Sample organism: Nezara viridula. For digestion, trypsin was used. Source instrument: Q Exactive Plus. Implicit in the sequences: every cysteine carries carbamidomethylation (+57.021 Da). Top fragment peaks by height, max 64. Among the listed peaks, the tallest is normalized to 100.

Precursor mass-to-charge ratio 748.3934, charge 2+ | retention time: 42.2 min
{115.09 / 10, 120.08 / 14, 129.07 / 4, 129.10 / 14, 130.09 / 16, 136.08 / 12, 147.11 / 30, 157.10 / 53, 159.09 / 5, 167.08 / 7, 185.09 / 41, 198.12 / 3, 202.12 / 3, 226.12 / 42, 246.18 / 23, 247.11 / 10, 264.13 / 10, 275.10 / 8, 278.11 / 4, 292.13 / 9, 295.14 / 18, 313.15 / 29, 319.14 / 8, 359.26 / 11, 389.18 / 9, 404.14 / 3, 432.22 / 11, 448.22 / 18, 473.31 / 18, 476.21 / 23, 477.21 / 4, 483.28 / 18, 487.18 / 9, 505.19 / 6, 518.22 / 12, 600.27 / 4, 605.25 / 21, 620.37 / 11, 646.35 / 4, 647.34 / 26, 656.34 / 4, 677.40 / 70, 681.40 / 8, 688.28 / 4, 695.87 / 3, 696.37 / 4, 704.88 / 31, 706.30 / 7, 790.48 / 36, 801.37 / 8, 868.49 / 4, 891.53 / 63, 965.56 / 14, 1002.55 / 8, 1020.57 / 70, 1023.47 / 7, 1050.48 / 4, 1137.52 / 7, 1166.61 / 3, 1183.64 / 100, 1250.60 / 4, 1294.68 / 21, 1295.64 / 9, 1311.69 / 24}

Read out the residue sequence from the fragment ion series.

The neutral mass calculated from the precursor m/z 748.3934 and charge 2+ is 1494.772 Da.

y series, read from the C-terminus, beginning at water plus a proton (19.018):
y1 147.11: +128.09 = K
y2 246.18: +99.07 = V
y3 359.26: +113.08 = L/I
y4 473.31: +114.05 = N
y5 620.37: +147.06 = F
y6 677.40: +57.03 = G
y7 790.48: +113.08 = L/I
y8 891.53: +101.05 = T
y9 1020.57: +129.04 = E
y10 1183.64: +163.07 = Y
y11 1311.69: +128.05 = Q
Going from the last y ion to the whole peptide (MH+): 184.09 = a gap that could be P + S

For the b series, read from the N-terminus and start from a proton (1.007):
b2 185.09: +184.08 = a gap that could be P + S
b3 313.15: +128.06 = Q
b4 476.21: +163.06 = Y
b5 605.25: +129.04 = E
b6 706.30: +101.05 = T
b? 1023.47: +317.17 = an unassigned stretch
b? 1137.52: +114.05 = N
b? 1250.60: +113.08 = L/I
Spacing between the final b ion and MH+ minus water: 227.17 = a gap that could be K + V

From these steps alone: {184.08}QYETLGFNLVK. Read L as L or I.

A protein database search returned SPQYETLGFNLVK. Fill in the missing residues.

184.08 = SP (calculated 184.085)
The whole peptide comes to 1494.772 Da, against 1494.772 measured.

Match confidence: high
Ion assignments: imm F at 120.08, y1-H2O at 129.10, y1-NH3 at 130.09, imm Y at 136.08, y1 at 147.11, a2 at 157.10, b2-H2O at 167.08, b2 at 185.09, int. PQ-CO at 198.12, int. PQ at 226.12, y2 at 246.18, int. QY-CO at 264.13, int. QY at 292.13, b3-H2O at 295.14, b3 at 313.15, int. GFN at 319.14, y3 at 359.26, int. PQY at 389.18, int. LGFN at 432.22, a4 at 448.22, y4 at 473.31, b4 at 476.21, int. PQYE at 518.22, b5 at 605.25, y5 at 620.37, y11-H2O++ at 647.34, y11++ at 656.34, y6 at 677.40, b6-H2O at 688.28, y12-H2O++ at 695.87, y12-NH3++ at 696.37, y12++ at 704.88, b6 at 706.30, y7 at 790.48, b7-H2O at 801.37, y8 at 891.53, y9-H2O at 1002.55, y9 at 1020.57, b9 at 1023.47, b10 at 1137.52, y10-NH3 at 1166.61, y10 at 1183.64, b11 at 1250.60, y11-NH3 at 1294.68, y11 at 1311.69